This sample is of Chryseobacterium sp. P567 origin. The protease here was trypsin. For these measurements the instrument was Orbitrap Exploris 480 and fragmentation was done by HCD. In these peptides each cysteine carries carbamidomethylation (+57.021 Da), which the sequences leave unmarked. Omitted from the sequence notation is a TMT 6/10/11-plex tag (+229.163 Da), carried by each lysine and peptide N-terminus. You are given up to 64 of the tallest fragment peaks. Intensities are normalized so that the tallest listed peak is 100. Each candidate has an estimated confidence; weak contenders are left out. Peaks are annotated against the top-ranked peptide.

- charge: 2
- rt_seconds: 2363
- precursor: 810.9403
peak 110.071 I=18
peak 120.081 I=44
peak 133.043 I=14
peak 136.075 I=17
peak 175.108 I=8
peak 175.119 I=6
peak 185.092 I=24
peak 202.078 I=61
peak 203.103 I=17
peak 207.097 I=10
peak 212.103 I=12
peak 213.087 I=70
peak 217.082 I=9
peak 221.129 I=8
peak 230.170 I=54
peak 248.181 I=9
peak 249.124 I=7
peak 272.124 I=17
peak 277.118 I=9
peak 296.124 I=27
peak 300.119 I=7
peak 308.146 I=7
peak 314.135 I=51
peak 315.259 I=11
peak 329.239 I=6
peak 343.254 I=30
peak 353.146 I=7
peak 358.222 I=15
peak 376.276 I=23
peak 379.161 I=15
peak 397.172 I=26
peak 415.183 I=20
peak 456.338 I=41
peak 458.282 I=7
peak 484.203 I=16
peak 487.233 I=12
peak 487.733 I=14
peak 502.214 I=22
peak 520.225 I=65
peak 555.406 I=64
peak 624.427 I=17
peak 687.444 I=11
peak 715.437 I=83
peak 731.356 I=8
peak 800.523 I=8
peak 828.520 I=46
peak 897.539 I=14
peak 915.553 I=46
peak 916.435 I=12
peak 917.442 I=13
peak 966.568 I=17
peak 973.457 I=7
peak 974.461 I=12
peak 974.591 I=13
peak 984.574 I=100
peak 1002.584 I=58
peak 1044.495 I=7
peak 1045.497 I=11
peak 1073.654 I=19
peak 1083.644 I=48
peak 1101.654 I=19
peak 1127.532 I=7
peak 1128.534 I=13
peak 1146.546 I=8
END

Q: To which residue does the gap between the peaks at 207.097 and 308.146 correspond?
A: It works out to 101.049, which fits threonine (T) (residue mass 101.048).

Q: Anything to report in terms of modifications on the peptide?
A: No.

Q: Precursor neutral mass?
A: 1619.866 Da, i.e. (m/z − 1.00728) × 2.

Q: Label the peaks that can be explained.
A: 207.097: y2+ +TS | 308.146: y3+ +T | 520.225: y5+ +PD | 343.254: b1+ +I | 456.338: b2+ +L | 555.406: b3+ +V | 715.437: b4+ +C | 828.520: b5+ +I | 915.553: b6+ +S | 1002.584: b7+ +S | 1101.654: b8+ +V | 502.214: y5-H2O+ | 897.539: b6-H2O+ | 984.574: b7-H2O+ | 1083.644: b8-H2O+ | 315.259: a1+ | 687.444: a4+ | 800.523: a5+ | 974.591: a7+ | 1073.654: a8+ | 175.108: internal TT-CO | 185.092: internal PD-CO | 203.103: internal TT | 213.087: internal PD | 217.082: internal DT | 296.124: internal PDT-H2O | 314.135: internal PDT | 415.183: internal PDTT | 133.043: imm(C(cam)) | 230.170: tag ion

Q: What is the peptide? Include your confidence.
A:
- ILVCISSVPDTTS [confident, 99%]

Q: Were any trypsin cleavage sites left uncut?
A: Count: 0.